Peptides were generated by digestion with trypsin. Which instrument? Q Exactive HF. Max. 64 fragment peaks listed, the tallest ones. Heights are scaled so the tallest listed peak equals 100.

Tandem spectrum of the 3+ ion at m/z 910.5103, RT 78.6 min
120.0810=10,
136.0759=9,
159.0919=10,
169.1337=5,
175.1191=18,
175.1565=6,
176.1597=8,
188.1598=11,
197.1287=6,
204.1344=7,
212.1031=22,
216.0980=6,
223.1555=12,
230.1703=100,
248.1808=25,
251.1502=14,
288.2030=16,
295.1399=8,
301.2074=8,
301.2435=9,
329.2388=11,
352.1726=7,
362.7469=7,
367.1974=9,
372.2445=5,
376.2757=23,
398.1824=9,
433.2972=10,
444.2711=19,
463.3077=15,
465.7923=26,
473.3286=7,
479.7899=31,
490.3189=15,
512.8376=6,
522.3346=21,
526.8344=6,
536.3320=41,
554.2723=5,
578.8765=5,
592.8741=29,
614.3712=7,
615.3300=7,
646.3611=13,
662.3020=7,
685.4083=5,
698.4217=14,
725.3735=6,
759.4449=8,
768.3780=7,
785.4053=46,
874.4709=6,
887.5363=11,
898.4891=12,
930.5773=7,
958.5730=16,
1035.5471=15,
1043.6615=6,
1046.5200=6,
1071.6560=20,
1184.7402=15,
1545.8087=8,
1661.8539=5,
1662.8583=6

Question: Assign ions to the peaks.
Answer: 175.1191: y1, 785.4053: y7, 898.4891: y8, 1035.5471: y9, 1545.8087: y13, 887.5363: b4, 444.2711: b4^2+, 958.5730: b5, 479.7899: b5^2+, 1071.6560: b6, 536.3320: b6^2+, 1184.7402: b7, 592.8741: b7^2+, 698.4217: b9^2+, 352.1726: y3-17, 768.3780: y7-17, 930.5773: a5, 1043.6615: a6, 398.1824: int PNW, 554.2723: int PVGYH, 136.0759: immonium Y, 159.0919: immonium W, 230.1703: whole tag

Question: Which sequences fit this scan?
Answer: (+229.16)-GK(+229.16)ENALLPNWLHLPVGYHGR
Certainty: probable

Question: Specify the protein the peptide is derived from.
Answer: Fumarylacetoacetase (Fah, P35505), residues 143 to 162.